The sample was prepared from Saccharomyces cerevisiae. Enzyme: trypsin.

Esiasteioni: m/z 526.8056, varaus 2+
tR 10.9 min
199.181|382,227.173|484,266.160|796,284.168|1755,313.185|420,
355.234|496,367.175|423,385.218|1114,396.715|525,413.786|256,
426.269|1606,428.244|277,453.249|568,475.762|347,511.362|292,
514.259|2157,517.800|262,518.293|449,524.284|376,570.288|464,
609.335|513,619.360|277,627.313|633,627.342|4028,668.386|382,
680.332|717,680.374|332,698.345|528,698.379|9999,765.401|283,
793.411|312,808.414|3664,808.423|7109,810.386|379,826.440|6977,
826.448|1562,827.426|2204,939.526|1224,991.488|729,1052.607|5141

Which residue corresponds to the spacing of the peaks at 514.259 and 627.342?
The interval measures 113.083 and matches leucine or isoleucine (L/I), residue mass 113.084.

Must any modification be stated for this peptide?
Modifications to report: none.

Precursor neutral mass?
Taking the proton mass 1.00728 off the m/z and then multiplying by 2 gives 1051.597 Da.

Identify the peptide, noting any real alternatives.
LLQAIETHK, probability 0.99

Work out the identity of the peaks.
a2: 199.18
b2: 227.17
y2-H2O: 266.16
y2: 284.17
internal LQA: 313.19
b3: 355.23
y3: 385.22
b4: 426.27
y4: 514.26
p-H2O(2+): 517.80
p-NH3(2+): 518.29
y5-H2O: 609.34
y5: 627.34
b6: 668.39
y6-H2O: 680.37
y6: 698.38
y7-H2O: 808.42
y7: 826.44
y8: 939.53
p: 1052.61

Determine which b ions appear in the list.
b2, b3, b4 and b6.